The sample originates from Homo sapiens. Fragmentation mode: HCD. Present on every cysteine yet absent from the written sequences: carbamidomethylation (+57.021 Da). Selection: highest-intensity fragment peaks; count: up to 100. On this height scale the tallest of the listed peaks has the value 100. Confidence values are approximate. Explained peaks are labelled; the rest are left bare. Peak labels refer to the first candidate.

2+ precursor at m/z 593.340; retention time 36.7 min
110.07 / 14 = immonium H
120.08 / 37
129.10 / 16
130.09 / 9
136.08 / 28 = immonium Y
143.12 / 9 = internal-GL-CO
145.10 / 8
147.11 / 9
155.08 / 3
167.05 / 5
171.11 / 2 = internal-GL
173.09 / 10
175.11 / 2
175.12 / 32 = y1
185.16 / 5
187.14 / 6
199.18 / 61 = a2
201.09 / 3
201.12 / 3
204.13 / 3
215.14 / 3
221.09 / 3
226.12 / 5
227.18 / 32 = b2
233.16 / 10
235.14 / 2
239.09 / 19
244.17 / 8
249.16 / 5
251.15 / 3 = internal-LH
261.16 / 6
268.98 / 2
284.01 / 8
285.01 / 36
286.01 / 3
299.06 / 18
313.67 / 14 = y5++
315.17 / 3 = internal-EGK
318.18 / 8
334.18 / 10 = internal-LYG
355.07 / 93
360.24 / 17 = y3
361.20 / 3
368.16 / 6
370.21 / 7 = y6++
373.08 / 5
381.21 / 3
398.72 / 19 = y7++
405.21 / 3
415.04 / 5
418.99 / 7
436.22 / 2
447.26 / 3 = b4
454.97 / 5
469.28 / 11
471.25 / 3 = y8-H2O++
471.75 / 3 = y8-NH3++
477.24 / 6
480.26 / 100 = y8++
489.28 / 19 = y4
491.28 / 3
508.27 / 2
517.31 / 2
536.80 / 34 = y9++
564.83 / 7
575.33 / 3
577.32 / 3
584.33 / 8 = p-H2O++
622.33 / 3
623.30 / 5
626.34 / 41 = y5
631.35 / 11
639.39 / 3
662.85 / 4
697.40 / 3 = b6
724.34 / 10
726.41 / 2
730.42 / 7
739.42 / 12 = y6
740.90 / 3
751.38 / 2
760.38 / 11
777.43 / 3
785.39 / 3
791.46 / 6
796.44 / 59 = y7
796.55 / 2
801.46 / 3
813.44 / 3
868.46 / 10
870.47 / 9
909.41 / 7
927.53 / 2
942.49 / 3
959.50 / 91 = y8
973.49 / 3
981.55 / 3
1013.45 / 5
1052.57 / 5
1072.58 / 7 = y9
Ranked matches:
#1 LLYGLHEGKR: 99%
PTMs: none | Chemical formula: C54H88N16O14 | Monoisotopic mass: 1184.6666 Da | Intensity explained: 53% | Backbone bonds with an ion: 8 of 9 | Observed mass: 1184.665 Da | Residues whose order the peaks leave open: G8-K9